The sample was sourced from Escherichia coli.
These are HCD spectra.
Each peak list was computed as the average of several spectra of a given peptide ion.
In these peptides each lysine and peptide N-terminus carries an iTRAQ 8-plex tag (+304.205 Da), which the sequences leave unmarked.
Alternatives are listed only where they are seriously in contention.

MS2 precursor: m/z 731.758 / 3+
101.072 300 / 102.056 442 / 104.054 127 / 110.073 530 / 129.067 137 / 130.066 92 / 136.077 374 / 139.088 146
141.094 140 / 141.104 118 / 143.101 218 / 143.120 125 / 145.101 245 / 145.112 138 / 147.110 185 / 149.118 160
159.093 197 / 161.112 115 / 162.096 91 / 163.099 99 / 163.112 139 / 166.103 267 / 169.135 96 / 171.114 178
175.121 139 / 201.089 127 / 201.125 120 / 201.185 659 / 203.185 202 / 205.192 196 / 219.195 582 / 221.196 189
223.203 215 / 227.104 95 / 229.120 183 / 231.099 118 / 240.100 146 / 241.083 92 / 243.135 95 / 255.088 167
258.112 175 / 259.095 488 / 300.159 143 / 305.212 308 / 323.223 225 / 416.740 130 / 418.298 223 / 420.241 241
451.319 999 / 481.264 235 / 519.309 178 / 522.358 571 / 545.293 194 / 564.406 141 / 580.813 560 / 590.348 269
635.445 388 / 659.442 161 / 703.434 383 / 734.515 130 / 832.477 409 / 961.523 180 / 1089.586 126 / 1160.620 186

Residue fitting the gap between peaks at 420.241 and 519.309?
A difference of 99.068 is observed; it matches valine (V), residue mass 99.068.

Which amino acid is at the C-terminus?
K (lysine).

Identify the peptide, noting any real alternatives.
N(deam)VALEEQAVEAVLAK
Estimated probability: 99%

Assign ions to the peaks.
451.32 -> y1, 522.36 -> y2, 102.06 -> immonium E, 832.48 -> b5, 635.45 -> y3, 703.43 -> b4, 305.21 -> cleaved tag, 101.07 -> immonium Q, 590.35 -> b3, 420.24 -> b1, 1160.62 -> b8, 961.52 -> b6, 519.31 -> b2, 300.16 -> AVE internal, 734.52 -> y4, 1089.59 -> b7

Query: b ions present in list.
b1, b2, b3, b4, b5, b6, b7 and b8.

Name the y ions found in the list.
y1, y2, y3 and y4.